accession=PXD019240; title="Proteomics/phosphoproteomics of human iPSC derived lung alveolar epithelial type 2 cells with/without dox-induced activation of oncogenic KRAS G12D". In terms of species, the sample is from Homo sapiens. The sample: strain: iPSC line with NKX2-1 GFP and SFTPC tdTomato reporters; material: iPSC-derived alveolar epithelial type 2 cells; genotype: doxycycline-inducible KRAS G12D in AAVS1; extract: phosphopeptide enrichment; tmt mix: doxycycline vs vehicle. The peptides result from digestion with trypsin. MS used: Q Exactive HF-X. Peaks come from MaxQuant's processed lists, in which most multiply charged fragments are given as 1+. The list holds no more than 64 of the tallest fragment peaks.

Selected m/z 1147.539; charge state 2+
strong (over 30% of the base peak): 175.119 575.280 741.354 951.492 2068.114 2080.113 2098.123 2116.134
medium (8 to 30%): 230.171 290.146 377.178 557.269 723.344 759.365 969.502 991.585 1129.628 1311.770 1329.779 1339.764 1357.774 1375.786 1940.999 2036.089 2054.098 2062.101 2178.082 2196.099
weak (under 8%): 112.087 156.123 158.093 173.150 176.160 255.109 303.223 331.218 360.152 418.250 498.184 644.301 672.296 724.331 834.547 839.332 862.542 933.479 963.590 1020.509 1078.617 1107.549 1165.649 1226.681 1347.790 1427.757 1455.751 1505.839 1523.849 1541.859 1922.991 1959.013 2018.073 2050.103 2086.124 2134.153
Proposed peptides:
  [TMT6plex]-TSSK[TMT6plex]ESS[Phospho]PIPS[Phospho]PTSDR, probability 0.95
PTMs: a TMT 6/10/11-plex tag on the N-terminus, a TMT 6/10/11-plex tag on K4, phosphorylation on S7 and phosphorylation on S11; Calculated monoisotopic mass: 2293.0646 Da; Share of listed intensity explained: 44%; Cleavages seen: 10 of 15; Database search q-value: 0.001; Species: Homo sapiens; Neutral mass: 2293.063 Da; Stretches of unproven order: S3-K4, S7-I9, P10-S11, P12-T13
Explained peaks:
| m/z | ion |
|---|---|
| 175.119 | y1 |
| 290.146 | y2 |
| 377.178 | y3 |
| 575.280 | y5 |
| 839.332 | y7 |
| 331.218 | b1 |
| 418.250 | b2 |
| 862.542 | b4 |
| 991.585 | b5 |
| 1078.617 | b6 |
| 1455.751 | b9 |
| 158.093 | y1-NH3 |
| 360.152 | y3-NH3 |
| 557.269 | y5-H2O |
| 644.301 | y6-H3PO4 |
| 741.354 | y7-H3PO4 |
| 951.492 | y9-H3PO4 |
| 1357.774 | b9-H3PO4 |
| 303.223 | a1 |
| 834.547 | a4 |
| 963.590 | a5 |
| 1427.757 | a9 |
| 112.087 | imm. R-NH3 |
| 230.171 | cleaved tag |